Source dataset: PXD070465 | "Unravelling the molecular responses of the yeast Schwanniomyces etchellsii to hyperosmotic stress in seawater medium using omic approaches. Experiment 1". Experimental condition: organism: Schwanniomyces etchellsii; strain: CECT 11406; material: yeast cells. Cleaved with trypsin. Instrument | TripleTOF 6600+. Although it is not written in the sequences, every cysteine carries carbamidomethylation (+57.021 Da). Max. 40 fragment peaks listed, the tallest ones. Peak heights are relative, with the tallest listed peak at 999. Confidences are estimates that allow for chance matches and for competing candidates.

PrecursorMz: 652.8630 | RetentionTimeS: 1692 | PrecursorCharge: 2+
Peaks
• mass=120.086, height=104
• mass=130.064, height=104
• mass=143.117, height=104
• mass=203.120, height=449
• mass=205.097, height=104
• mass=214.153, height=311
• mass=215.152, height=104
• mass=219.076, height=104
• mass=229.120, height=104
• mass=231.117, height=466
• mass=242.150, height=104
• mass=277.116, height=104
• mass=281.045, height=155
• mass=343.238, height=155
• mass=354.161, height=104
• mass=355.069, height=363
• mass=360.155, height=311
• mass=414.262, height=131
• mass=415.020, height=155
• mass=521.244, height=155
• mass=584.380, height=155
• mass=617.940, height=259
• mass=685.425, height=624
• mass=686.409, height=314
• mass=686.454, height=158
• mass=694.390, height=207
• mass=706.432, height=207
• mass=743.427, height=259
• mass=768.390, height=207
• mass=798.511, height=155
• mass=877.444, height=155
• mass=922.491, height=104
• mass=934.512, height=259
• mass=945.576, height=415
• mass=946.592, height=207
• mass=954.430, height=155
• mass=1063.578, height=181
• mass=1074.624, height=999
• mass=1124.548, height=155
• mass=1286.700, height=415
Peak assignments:
y3 +PVK 343.238
y6 +AVA 584.380
y7 +T 685.425
y8 +L 798.511
y9 +F 945.576
y10 +E 1074.624
b2 +MV 231.117
b3 +E 360.155
a2 203.120
internal VE 229.120
internal AVA 242.150
Ranking:
1. MVEFLTAVAPVK (probable, 90%)
Modified residues: none
Calculated mass: 1303.7210 Da
Mass error: -7.3 ppm
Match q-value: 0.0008
Neutral mass: 1303.711 Da
Order not fixed by the main ion series: M1-V2, A7-A9, P10-K12